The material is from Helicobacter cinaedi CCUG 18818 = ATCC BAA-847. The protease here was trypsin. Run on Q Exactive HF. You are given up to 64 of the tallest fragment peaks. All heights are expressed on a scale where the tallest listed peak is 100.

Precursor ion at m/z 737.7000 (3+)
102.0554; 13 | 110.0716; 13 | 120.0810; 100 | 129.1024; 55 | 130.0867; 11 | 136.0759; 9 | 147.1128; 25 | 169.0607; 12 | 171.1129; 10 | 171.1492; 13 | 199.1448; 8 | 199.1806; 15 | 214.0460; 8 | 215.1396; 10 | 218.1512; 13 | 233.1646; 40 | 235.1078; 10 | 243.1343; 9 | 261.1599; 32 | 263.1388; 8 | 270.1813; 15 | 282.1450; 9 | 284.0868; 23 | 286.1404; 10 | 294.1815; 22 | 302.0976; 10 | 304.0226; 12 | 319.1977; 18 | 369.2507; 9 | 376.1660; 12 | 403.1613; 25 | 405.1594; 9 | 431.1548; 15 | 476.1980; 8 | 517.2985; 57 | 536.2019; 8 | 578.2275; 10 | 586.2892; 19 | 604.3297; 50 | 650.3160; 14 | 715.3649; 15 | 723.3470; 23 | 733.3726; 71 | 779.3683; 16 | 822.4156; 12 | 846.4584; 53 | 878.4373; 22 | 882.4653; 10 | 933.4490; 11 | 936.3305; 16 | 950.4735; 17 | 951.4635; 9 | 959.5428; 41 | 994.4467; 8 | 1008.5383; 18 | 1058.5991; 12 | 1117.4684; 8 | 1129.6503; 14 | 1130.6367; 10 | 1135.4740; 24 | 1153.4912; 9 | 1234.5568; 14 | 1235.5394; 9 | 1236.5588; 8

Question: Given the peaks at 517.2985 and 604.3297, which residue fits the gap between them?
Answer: The interval measures 87.0312 and matches serine (S), residue mass 87.0320.

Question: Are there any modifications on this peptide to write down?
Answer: Negative.

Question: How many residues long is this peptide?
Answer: It has 20 residues.

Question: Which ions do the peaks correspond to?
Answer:
ion	m/z
y1	147.1128
y2	218.1512
y3	319.1977
y5	517.2985
y6	604.3297
y7	733.3726
y8	846.4584
y9	959.5428
y10	1058.5991
y11	1129.6503
b3	302.0976
b10	1153.4912
y1-18	129.1024
y1-17	130.0867
y7-18	715.3649
b2-18	169.0607
b3-18	284.0868
b4-18	431.1548
b5-18	578.2275
b8-18	936.3305
b10-18	1135.4740
a1	102.0554
AV internal	171.1129
IE-28 internal	215.1396
IE internal	243.1343
SPT internal	286.1404
imm F	120.0810

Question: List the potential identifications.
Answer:
  EGDFFDNEKAVLIESPTTAK, probability 99%

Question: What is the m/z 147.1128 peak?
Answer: For m/z 147.1128, the assignment is y1: the last residue (K), charge 1+.